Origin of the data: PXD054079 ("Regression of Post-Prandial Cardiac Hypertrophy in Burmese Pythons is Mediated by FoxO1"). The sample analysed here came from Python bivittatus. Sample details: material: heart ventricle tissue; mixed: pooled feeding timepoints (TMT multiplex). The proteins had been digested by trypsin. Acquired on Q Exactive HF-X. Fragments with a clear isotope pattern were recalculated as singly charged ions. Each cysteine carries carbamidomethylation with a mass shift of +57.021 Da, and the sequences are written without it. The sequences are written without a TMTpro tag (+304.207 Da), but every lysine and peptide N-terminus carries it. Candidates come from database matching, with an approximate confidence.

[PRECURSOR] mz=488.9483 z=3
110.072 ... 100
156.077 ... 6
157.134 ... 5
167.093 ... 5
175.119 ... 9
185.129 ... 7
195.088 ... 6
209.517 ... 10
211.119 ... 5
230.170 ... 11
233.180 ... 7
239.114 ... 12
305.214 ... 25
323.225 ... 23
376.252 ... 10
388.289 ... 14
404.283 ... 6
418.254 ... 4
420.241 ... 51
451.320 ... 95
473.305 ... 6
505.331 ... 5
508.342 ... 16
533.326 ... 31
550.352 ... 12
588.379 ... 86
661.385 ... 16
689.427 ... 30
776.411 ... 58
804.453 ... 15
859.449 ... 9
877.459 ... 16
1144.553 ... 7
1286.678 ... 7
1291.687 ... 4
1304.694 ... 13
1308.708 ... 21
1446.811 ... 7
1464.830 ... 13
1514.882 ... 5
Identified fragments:
451.32 → y1+
588.38 → y2+
689.43 → y3+
804.45 → y4+
420.24 → b1+
533.33 → b2+
661.39 → b3+
776.41 → b4+
877.46 → b5+
859.45 → b5-H2O+
505.33 → a2+
1464.83 → parent+
211.12 → internal TH-CO
239.11 → internal TH
110.07 → imm H
305.21 → cleaved tag
Likeliest peptide: DLQDTHK
Estimated probability: 99%
Alternatives: none in contention
Cleavages seen: 6 of 6; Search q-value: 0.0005; Source protein: Nebulette isoform X1 (NEBL, A0A9F2NVJ8); Protein positions: 165-171; Observed mass: 1463.823 Da; Residues the ladder does not order: none